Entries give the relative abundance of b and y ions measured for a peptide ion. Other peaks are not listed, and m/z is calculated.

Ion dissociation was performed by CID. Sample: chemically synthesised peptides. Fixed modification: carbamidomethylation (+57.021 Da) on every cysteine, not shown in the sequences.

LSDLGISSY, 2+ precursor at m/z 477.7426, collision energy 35
182.081:7(y1) 269.113:8(y2) 469.229:100(y4)
686.372:10(b7) 773.404:1(b8) 841.394:2(y8)

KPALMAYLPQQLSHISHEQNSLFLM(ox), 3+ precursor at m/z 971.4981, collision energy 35
279.137:4(y2) 410.276:2(b4) 426.206:13(y3)
539.290:2(y4) 541.317:2(b5) 612.354:2(b6)
626.322:2(y5) 677.881:1(b12++) 740.365:2(y6)
775.417:6(b7) 779.870:10(y13++) 789.927:6(b14++)
836.412:3(y14++) 846.469:11(b15++) 868.423:3(y7)
888.501:18(b8) 889.985:9(b16++) 958.514:4(b17++)
997.466:1(y8) 1012.997:8(y17++) 1023.035:11(b18++)
1069.539:4(y18++) 1087.065:19(b19++) 1113.613:2(b10)
1134.525:3(y9) 1144.086:21(b20++) 1151.070:6(y19++)
1186.589:7(y20++) 1187.602:18(b21++) 1221.557:8(y10)
1244.144:91(b22++) 1252.109:7(y21++) 1308.651:14(y22++)
1317.678:100(b23++) 1334.641:2(y11) 1344.170:6(y23++)
1354.755:1(b12) 1374.221:24(b24++) 1392.696:7(y24++)

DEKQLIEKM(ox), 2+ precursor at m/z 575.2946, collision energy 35
166.053:4(y1) 245.077:3(b2) 294.148:21(y2)
373.172:5(b3) 423.191:30(y3) 453.260:51(y7++)
492.772:2(b8++) 501.230:15(b4) 517.781:100(y8++)
536.275:28(y4) 614.314:10(b5) 649.359:29(y5)
727.398:25(b6) 777.417:22(y6) 856.441:21(b7)
905.512:6(y7) 984.536:30(b8)

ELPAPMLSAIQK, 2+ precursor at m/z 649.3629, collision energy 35
243.134:2(b2) 411.224:2(b4) 444.255:15(y8++)
459.293:2(y4) 528.299:100(y10++) 546.325:7(y5)
659.409:4(y6) 887.502:28(y8) 958.539:1(y9)
1055.592:11(y10)

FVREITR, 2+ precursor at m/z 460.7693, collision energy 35
175.119:100(y1) 247.144:22(b2) 259.650:16(y4++)
276.167:19(y2) 337.701:27(y5++) 373.713:5(b6++)
387.235:29(y6++) 389.251:70(y3) 403.245:39(b3)
518.293:96(y4) 532.288:52(b4) 645.372:47(b5)
674.394:10(y5) 746.420:70(b6)

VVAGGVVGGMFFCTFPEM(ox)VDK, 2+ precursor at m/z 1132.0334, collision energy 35
384.224:4(b5) 483.293:12(b6) 508.244:3(y4)
582.361:13(b7) 637.286:2(y5) 639.382:6(b8)
696.404:3(b9) 718.815:1(y11++) 734.339:100(y6)
784.335:1(y12++) 827.444:11(b10) 841.357:3(y14++)
881.407:28(y7) 890.891:4(y15++) 968.936:9(y17++)
974.513:17(b11) 982.455:22(y8) 997.446:11(y18++)
1032.965:28(y19++) 1082.499:3(y20++) 1121.581:10(b12)
1142.486:19(y9) 1281.612:8(b13) 1289.554:38(y10)
1382.660:14(b14) 1436.622:41(y11) 1529.728:69(b15)
1567.663:13(y12) 1624.684:29(y13) 1626.781:2(b16)
1681.706:80(y14) 1755.823:1(b17) 1780.774:34(y15)
1879.843:2(y16) 1902.859:4(b18)